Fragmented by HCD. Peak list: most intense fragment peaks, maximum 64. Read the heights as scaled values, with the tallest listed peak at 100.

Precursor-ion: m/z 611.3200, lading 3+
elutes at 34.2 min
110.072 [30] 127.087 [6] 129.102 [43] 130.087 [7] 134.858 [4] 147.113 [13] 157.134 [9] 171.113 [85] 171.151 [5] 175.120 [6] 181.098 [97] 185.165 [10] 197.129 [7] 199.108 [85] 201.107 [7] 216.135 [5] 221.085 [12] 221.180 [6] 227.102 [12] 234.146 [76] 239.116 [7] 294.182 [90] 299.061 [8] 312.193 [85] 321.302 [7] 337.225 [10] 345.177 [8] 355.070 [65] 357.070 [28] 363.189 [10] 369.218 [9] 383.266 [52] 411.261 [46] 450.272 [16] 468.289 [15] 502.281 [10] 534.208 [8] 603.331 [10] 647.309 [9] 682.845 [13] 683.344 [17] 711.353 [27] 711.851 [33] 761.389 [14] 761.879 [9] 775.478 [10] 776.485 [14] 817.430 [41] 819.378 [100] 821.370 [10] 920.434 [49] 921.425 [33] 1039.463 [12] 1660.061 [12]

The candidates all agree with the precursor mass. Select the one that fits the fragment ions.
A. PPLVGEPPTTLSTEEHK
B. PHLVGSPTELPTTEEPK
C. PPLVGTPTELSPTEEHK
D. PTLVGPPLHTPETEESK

D, that is, PTLVGPPLHTPETEESK. Compare the matched b and y ions: 1 for A, 1 for B, 1 for C and 13 for D.

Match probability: 0.99
Peaks accounted for: immonium H = 110.072, y1-H2O = 129.102, y1-NH3 = 130.087, y1 = 147.113, a2 = 171.113, b2-H2O = 181.098, b2 = 199.108, y2-H2O = 216.135, internal PE = 227.102, y2 = 234.146, internal HT = 239.116, b3-H2O = 294.182, b3 = 312.193, y3-H2O = 345.177, y3 = 363.189, a4 = 383.266, b4 = 411.261, b5-H2O = 450.272, b5 = 468.289, y12²⁺ = 682.845, y12²⁺+i = 683.344, y13²⁺ = 711.353, y13²⁺+i = 711.851, b8 = 775.478, y15²⁺ = 817.430, y7 = 819.378, y8 = 920.434, y9-H2O = 1039.463